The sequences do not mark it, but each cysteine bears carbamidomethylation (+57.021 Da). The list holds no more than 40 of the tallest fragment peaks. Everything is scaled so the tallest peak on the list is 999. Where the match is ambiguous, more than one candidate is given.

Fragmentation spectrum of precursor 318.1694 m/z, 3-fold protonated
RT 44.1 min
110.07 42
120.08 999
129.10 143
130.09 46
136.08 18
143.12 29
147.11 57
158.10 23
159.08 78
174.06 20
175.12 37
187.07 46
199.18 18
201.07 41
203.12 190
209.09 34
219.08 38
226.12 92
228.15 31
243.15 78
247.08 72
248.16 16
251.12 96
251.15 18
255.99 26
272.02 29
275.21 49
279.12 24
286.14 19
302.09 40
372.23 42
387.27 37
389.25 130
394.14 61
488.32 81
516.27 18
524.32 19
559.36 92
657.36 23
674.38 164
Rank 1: FMDAVNKK
Certainty: 99%
Cleavages seen: 6 of 7
From protein: Histone-lysine N-methyltransferase SETDB1 (SETDB1, Q15047)
Species: Homo sapiens
Measured neutral mass: 951.486 Da
Order taken from the database: F1-M2
Matched peaks:
| m/z | ion |
|---|---|
| 120.08 | imm F |
| 129.10 | y1-18 |
| 130.09 | y1-17 |
| 147.11 | y1 |
| 159.08 | int. DA-28 |
| 187.07 | int. DA |
| 219.08 | int. MD-28 |
| 243.15 | int. NK |
| 247.08 | int. MD |
| 251.12 | a2 |
| 275.21 | y2 |
| 279.12 | b2 |
| 286.14 | int. DAV |
| 372.23 | y3-17 |
| 389.25 | y3 |
| 394.14 | b3 |
| 488.32 | y4 |
| 559.36 | y5 |
| 657.36 | y6-17 |
| 674.38 | y6 |

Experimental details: Sample organism: Homo sapiens. Conditions of this sample: strain: HEK293T; material: cells; method: Q Exactive, data-dependent MS/MS. For digestion, trypsin was used. The fragments were produced by HCD.